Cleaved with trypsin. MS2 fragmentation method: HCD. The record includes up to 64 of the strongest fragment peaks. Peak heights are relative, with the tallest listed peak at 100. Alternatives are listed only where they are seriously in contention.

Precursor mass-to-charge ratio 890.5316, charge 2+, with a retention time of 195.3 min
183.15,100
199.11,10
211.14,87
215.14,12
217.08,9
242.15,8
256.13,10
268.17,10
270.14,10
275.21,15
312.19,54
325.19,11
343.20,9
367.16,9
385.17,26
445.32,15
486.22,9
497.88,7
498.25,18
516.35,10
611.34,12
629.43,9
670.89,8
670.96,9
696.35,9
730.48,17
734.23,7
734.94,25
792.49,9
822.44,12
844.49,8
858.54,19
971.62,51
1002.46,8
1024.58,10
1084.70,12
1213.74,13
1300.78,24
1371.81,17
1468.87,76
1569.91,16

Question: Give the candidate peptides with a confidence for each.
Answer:
- PITPASEILQTLAGLKK 99%

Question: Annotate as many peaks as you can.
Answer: 275.21 -> y2+, 445.32 -> y4+, 516.35 -> y5+, 629.43 -> y6+, 730.48 -> y7+, 858.54 -> y8+, 971.62 -> y9+, 1084.70 -> y10+, 1213.74 -> y11+, 1300.78 -> y12+, 1371.81 -> y13+, 1468.87 -> y14+, 734.94 -> y14++, 1569.91 -> y15+, 211.14 -> b2+, 312.19 -> b3+, 696.35 -> b7+, 183.15 -> a2+, 199.11 -> int(TP), 215.14 -> int(IT), 217.08 -> int(SE), 242.15 -> int(LQ), 256.13 -> int(PAS), 270.14 -> int(TPA), 325.19 -> int(LQT-H2O), 343.20 -> int(LQT), 385.17 -> int(PASE), 498.25 -> int(PASEI), 611.34 -> int(PASEIL)

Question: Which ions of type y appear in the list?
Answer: y2, y4, y5, y6, y7, y8, y9, y10, y11, y12, y13, y14 and y15.

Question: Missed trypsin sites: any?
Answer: 1 altogether: after K16.

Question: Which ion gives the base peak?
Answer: m/z 183.15 is labelled a2+, which refers to the first 2 residues (PI), charge 1+, minus CO.

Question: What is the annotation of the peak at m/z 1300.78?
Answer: The ion observed at m/z 1300.78 is y12+. It represents the last 12 residues (SEILQTLAGLKK), charge 1+.